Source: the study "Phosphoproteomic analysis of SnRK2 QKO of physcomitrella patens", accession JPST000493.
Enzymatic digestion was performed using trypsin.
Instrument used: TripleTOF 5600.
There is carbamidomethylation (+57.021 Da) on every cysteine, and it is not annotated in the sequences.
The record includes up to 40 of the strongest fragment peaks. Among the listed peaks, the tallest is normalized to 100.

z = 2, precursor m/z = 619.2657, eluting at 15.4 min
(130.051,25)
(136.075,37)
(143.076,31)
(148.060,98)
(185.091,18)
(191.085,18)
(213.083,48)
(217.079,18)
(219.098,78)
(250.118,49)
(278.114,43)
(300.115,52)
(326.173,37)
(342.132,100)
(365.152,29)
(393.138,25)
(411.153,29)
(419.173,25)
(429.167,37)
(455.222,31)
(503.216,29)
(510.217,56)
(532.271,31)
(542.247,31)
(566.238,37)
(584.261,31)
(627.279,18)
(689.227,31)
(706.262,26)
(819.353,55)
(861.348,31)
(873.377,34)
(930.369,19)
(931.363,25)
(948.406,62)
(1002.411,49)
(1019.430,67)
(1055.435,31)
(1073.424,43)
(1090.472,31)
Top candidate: NYSPDELEAAE (99%)
Modifications: none | Formula: C52H76N12O23 | Monoisotopic mass: 1236.5146 Da | Error: +1.8 ppm | Intensity explained: 62% | Cleavages seen: 7 of 10 | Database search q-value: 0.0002 | Order taken from the database: N1-Y2, P4-E6
Ion assignments: 130.051 is y1-H2O; 136.075 is immonium Y; 148.060 is y1; 185.091 is internal-SP; 219.098 is y2; 250.118 is a2; 278.114 is b2; 342.132 is internal-PDE; 365.152 is b3; 419.173 is y4; 532.271 is y5; 584.261 is internal-PDELE; 706.262 is b6; 819.353 is b7; 873.377 is y8; 930.369 is b8-H2O; 931.363 is b8-NH3; 948.406 is b8; 1002.411 is b9-NH3; 1019.430 is b9; 1073.424 is b10-NH3; 1090.472 is b10